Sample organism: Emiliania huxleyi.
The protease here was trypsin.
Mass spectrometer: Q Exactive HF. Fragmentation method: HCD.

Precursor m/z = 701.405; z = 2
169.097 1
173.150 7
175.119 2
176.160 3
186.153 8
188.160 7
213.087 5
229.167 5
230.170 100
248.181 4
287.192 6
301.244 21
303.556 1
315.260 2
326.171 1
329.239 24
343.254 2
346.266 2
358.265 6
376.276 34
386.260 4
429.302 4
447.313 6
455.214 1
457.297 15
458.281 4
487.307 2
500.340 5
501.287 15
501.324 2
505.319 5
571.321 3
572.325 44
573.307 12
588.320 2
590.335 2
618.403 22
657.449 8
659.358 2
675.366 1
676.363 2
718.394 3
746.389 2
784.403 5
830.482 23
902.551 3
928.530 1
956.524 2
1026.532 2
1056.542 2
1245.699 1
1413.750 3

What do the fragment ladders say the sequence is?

At charge 2+, a precursor m/z of 701.405 gives a neutral mass of 1400.795 Da.

y ladder as read from the C-terminus, with water plus a proton (19.018) as the base:
y1 376.276: +357.258 = K(+229.16)
y2 505.319: +129.043 = E
y3 618.403: +113.084 = L/I
y5 830.482: +212.079 = perhaps D + P (order unknown)
Final y -> MH+: 571.32 = an unread stretch

b ladder (N-terminus first), start = proton (1.007):
b1 329.239: +328.232 = V with the terminal +229.16
b2 457.297: +128.058 = Q
b3 572.325: +115.028 = D
b5 784.403: +212.078 = perhaps D + P (order unknown)
b7 1026.532: +242.129 = perhaps E + L/I (order unknown)
Step from the final b ion to the whole peptide (MH+ - H2O): 357.26 = K(+229.16)

From these steps alone: [+229.1629]-VQD(212.078 Da)LEK[+229.1629]. Leu and Ile weigh the same, so both are written L.

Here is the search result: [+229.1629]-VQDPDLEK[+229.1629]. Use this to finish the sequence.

PD weighs 212.080, for the gap of 212.078.
Peptide mass: 1400.792 Da (calculated).

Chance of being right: 99%
Peak labels: 213.087 internal DP | 230.170 cleaved tag | 301.244 a1 | 326.171 internal PDL | 329.239 b1 | 358.265 y1-H2O | 376.276 y1 | 429.302 a2 | 455.214 internal PDLE | 457.297 b2 | 487.307 y2-H2O | 505.319 y2 | 572.325 b3 | 618.403 y3 | 784.403 b5 | 830.482 y5 | 1026.532 b7 | 1056.542 y7-NH3
Another precursor seems to contribute: [+229.1629]-GVDTGSPLAK[+229.1629] (2+), giving 386.260 b2 | 447.313 y2 | 501.287 b3 | 657.449 y4 | 659.358 b5 | 746.389 b6 | 902.551 y7 | 956.524 b8